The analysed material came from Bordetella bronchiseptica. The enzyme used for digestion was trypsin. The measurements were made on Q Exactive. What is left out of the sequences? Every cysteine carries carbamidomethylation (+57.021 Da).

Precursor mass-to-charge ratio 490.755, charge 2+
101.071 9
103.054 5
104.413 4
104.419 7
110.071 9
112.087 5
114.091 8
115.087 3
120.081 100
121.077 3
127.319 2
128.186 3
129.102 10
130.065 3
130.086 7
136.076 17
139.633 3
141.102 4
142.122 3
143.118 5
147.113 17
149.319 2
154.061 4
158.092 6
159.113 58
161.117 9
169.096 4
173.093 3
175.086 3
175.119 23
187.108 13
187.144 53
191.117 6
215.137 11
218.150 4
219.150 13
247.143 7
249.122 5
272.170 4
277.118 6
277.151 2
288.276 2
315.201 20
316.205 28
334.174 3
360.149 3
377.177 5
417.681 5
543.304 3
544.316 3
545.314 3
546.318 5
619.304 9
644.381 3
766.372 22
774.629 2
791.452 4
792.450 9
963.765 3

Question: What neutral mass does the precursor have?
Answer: 979.495 Da, from (m/z − 1.00728) × 2.

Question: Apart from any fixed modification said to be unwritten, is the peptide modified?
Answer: No reportable modification.

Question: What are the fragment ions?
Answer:
mz,ion
175.12,y1 +R
377.18,y3 +SD
619.30,y5 +EL
766.37,y6 +F
215.14,b2 +TL
158.09,y1-NH3
360.15,y3-NH3
187.14,a2
112.09,immonium R-NH3
120.08,immonium F

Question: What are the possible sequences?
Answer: TLFELSDR (prob. 0.95)

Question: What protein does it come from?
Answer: Succinyldiaminopimelate transaminase (dapC, A0ABR4RCL4), residues 190 to 197.